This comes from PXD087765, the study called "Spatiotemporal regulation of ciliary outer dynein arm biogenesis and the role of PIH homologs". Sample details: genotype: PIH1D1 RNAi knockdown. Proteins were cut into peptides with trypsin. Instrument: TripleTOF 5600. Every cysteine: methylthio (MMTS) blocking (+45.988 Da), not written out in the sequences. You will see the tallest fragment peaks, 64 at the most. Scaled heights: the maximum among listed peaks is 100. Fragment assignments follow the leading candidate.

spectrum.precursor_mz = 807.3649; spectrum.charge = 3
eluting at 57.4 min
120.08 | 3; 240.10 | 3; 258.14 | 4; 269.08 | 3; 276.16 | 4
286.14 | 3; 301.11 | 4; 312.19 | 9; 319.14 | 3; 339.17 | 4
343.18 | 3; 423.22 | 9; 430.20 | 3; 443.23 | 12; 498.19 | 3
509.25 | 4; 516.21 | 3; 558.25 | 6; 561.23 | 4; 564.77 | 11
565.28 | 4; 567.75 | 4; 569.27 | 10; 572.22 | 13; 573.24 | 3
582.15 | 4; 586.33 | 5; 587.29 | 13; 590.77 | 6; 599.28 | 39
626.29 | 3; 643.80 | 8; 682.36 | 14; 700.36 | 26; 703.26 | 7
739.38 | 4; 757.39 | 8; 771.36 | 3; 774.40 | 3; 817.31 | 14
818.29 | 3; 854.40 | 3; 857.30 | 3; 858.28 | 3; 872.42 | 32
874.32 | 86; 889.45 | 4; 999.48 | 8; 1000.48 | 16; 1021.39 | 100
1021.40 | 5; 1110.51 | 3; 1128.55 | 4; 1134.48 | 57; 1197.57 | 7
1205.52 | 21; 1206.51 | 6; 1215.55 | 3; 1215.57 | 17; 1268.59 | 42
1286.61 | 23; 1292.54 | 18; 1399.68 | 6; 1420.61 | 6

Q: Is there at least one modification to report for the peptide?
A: No reportable modification.

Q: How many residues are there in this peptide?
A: It has 22 residues.

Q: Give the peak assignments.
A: [(120.08, "F immonium"), (258.14, "y2-H2O"), (276.16, "y2"), (286.14, "int. IGD"), (301.11, "int. GDQ"), (312.19, "b3"), (319.14, "int. FGN"), (423.22, "y3"), (443.23, "b4"), (567.75, "y9++"), (569.27, "b6-H2O"), (572.22, "y4"), (587.29, "b6"), (682.36, "b7-H2O"), (700.36, "b7"), (703.26, "y5"), (739.38, "b8-H2O"), (757.39, "b8"), (817.31, "y6"), (854.40, "b9-H2O"), (857.30, "y7-NH3"), (872.42, "b9"), (874.32, "y7"), (1000.48, "b10"), (1021.39, "y8"), (1110.51, "b11-H2O"), (1128.55, "b11"), (1134.48, "y9"), (1197.57, "b12-H2O"), (1205.52, "y10"), (1206.51, "y10 iso1"), (1215.57, "b12"), (1268.59, "b13-H2O"), (1286.61, "b13"), (1292.54, "y11"), (1399.68, "b14"), (1420.61, "y12")]

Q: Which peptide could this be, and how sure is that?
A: TPIMGSIGDQQSALFGNMCFEK - 0.95

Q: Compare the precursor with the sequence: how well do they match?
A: Since the calculated m/z is 807.3633, the error works out to +2.0 ppm.

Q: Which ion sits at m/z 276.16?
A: The peak at m/z 276.16 comes from y2, that is, the last 2 residues (EK), charge 1+.

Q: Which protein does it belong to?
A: Glycerol kinase, glycosomal (GK, Q9NJP9), residues 246 to 267.

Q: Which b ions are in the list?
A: b3, b4, b6, b7, b8, b9, b10, b11, b12, b13 and b14.